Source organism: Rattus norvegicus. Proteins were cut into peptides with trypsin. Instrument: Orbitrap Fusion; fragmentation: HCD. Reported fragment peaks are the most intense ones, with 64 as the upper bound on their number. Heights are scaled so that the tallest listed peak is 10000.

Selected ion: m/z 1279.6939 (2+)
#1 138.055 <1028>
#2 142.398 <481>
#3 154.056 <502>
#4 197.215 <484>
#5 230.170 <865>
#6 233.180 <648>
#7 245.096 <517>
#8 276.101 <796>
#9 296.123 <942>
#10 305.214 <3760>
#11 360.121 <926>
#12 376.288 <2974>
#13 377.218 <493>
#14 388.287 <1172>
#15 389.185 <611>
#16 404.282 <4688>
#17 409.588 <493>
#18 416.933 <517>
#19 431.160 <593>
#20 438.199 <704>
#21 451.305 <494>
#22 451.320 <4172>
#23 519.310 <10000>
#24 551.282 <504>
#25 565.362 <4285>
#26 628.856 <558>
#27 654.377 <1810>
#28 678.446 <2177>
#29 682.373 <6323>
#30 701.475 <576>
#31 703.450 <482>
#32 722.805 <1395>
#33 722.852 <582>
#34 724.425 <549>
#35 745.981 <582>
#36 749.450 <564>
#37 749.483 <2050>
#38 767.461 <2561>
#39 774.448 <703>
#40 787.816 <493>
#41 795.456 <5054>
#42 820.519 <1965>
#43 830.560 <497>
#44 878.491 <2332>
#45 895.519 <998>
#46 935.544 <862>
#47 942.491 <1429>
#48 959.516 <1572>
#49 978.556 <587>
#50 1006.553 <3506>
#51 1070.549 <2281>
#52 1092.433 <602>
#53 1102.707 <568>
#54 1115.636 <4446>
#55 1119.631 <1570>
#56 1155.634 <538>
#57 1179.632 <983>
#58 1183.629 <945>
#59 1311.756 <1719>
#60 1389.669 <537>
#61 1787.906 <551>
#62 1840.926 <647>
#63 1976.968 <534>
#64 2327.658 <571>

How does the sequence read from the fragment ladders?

At charge 2+, a precursor m/z of 1279.6939 gives a neutral mass of 2557.373 Da.

With water plus a proton (19.018) as the starting point, the y ladder from the C-terminus reads:
y1 451.320: +432.302 = K(+304.21)
y2 565.362: +114.042 = N
y3 678.446: +113.084 = L/I
y4 749.483: +71.037 = A
y5 820.519: +71.036 = A
y6 935.544: +115.025 = D
y8 1179.632: +244.088 = a gap, perhaps D + E, or M(+15.99) + P
The last y ion falls 1378.75 short of MH+, which corresponds to residues not identified by this step

Beginning at a proton (1.007), read the b ions from the N-terminus:
b1 404.282: +403.275 = V with the terminal +304.21
b2 519.310: +115.028 = D
b3 682.373: +163.063 = Y
b4 795.456: +113.083 = L/I
b5 942.491: +147.035 = M(+15.99)
b6 1070.549: +128.058 = Q
b7 1183.629: +113.080 = L/I

Given the precursor mass, the b ion at 1183.629 and the y ion at 1179.632 break bonds that are 196.13 apart: a gap, perhaps P + V

Together the steps give [TMTpro]-VDYLM[Oxidation]QL[196.13][244.088]DAALNK[TMTpro], with each open stretch written as its mass. Each L may be isoleucine.

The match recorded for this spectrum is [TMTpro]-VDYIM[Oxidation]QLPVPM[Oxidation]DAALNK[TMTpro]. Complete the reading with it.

PV weighs 196.121, for the gap of 196.13.
PM[Oxidation] weighs 244.088, for the gap of 244.088.
Its calculated mass is 2557.378 Da, and the precursor gives 2557.373.

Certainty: 99%
What each peak is: {"245.096": "internal PM[Oxidation]", "276.101": "internal M[Oxidation]Q", "305.214": "intact tag", "360.121": "internal PM[Oxidation]D", "376.288": "a1", "389.185": "internal IM[Oxidation]Q", "404.282": "b1", "431.160": "internal PM[Oxidation]DA", "451.320": "y1", "519.310": "b2", "565.362": "y2", "654.377": "a3", "678.446": "y3", "682.373": "b3", "749.483": "y4", "767.461": "a4", "795.456": "b4", "820.519": "y5", "878.491": "b5-CH4SO", "935.544": "y6", "942.491": "b5", "1006.553": "b6-CH4SO", "1070.549": "b6", "1115.636": "y8-CH4SO", "1119.631": "b7-CH4SO", "1155.634": "a7", "1179.632": "y8", "1183.629": "b7", "1311.756": "y10-CH4SO"}